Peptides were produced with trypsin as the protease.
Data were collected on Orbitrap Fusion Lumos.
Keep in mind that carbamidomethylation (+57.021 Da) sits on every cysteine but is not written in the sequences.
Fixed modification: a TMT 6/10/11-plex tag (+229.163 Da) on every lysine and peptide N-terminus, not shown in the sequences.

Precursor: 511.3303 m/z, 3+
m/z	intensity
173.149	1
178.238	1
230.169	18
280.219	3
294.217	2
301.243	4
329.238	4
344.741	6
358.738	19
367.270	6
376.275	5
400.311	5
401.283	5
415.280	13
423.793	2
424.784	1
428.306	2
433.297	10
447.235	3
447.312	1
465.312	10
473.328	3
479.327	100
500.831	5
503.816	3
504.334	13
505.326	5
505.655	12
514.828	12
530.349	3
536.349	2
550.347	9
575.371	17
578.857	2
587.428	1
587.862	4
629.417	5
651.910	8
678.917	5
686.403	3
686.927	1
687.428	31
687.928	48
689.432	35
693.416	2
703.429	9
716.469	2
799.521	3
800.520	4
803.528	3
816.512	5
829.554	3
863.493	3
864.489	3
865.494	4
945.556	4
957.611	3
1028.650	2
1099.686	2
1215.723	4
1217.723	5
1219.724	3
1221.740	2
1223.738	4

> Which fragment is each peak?
230.169 -> intact tag, 294.217 -> b1++, 358.738 -> b2++, 376.275 -> y1, 415.280 -> b3++, 433.297 -> y2, 504.334 -> y3, 505.326 -> parent-H2O+++, 505.655 -> parent-NH3+++, 514.828 -> b5++, 550.347 -> b6++, 575.371 -> y4, 578.857 -> b7++, 587.428 -> b1, 686.403 -> y5-NH3, 703.429 -> y5, 716.469 -> b2, 816.512 -> y6, 829.554 -> b3, 945.556 -> y7, 957.611 -> b4, 1028.650 -> b5, 1099.686 -> b6

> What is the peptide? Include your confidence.
KELQAAGK [99%]

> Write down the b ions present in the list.
b1, b2, b3, b4, b5, b6 and b7.

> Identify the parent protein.
Glucose-6-phosphate isomerase (GPI, A0ABI7XMM7), residues 527 to 534.

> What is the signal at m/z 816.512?
mz=816.512; ion=y6; description=the last 6 residues (LQAAGK), charge 1+

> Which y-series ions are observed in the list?
y1, y2, y3, y4, y5, y6 and y7.